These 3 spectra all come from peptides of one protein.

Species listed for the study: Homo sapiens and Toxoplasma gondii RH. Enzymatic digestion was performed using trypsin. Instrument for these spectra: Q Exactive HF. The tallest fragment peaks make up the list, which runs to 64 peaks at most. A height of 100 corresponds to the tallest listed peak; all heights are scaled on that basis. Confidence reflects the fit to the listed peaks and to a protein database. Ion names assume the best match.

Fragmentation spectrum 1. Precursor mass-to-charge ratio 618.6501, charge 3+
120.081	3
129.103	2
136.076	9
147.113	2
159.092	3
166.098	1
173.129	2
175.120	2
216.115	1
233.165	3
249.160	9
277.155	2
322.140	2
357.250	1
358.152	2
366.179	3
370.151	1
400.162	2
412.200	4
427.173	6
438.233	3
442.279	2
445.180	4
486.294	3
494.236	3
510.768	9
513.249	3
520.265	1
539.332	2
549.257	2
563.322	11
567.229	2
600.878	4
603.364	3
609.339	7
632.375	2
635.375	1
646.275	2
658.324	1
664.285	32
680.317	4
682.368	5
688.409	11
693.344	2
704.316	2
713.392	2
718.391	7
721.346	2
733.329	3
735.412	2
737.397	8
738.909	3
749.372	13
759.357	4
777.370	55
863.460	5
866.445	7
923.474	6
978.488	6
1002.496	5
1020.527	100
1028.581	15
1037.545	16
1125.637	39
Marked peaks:
129.103: y1-H2O
136.076: imm. Y
147.113: y1
159.092: imm. W
249.160: a2
277.155: b2
357.250: y3
358.152: GWN internal
366.179: HDI internal
412.200: PWQ internal
494.236: QHDI internal
510.768: y8++
549.257: PWQH internal
567.229: WQHD internal
609.339: y5
664.285: PWQHD internal
737.397: y6
777.370: PWQHDI internal
923.474: y7
1020.527: y8
Proposed peptide: LYGWNSIPWQHDIPK, almost certain, 99%

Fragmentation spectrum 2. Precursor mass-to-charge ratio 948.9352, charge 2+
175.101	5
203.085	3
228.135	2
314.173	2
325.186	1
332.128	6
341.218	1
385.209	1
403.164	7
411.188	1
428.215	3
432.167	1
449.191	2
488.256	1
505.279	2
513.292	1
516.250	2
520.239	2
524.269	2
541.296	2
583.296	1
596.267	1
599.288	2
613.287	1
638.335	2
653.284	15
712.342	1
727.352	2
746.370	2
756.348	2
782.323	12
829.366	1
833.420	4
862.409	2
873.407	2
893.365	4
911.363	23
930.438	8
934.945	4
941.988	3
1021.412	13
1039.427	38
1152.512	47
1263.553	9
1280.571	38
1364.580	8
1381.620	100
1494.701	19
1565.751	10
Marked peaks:
203.085: b2
314.173: EAI internal
332.128: b3
403.164: b4
432.167: y3-NH3
449.191: y3
488.256: a5
516.250: b5
596.267: y4
599.288: b6-H2O
653.284: y5
727.352: b7-H2O
782.323: y6
893.365: y7-H2O
911.363: y7
1021.412: y8-H2O
1039.427: y8
1152.512: y9
1263.553: y10-NH3
1280.571: y10
1364.580: y11-NH3
1381.620: y11
1494.701: y12
1565.751: y13
Proposed peptide: AMEAITQLQEEGFNC(+57.02)R, almost certain, 99%

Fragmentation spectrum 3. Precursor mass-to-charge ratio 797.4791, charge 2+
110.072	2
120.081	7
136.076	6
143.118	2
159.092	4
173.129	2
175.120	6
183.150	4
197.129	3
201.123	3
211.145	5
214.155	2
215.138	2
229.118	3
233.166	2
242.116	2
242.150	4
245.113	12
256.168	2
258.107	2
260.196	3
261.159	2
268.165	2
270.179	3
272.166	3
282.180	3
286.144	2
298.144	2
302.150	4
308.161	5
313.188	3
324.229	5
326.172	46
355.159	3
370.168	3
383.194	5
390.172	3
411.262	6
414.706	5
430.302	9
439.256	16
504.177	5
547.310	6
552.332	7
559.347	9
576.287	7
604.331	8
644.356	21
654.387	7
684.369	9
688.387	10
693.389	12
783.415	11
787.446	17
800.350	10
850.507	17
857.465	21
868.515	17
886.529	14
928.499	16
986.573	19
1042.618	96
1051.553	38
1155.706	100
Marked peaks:
183.150: PL-CO internal
201.123: VE-CO internal
211.145: PL internal
229.118: VE internal
256.168: GVV internal
260.196: y2
270.179: LGV internal
308.161: b3-H2O
324.229: PLI internal
326.172: b3
411.262: a4
430.302: y4
439.256: b4
552.332: b5
559.347: y5
688.387: y6
787.446: y7
868.515: y8-H2O
886.529: y8
1042.618: y10
1155.706: y11
Proposed peptide: DPLILGVVVEEGILK, almost certain, 99%

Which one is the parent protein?
Eukaryotic translation initiation factor 5B (BN1205_031600, B9QNC2, Toxoplasma gondii).

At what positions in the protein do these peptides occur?
LYGWNSIPWQHDIPK (672-686), AMEAITQLQEEGFNCR (703-718), DPLILGVVVEEGILK (1029-1043).

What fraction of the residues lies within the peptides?
Of 1140 residues, they cover 46 (4%).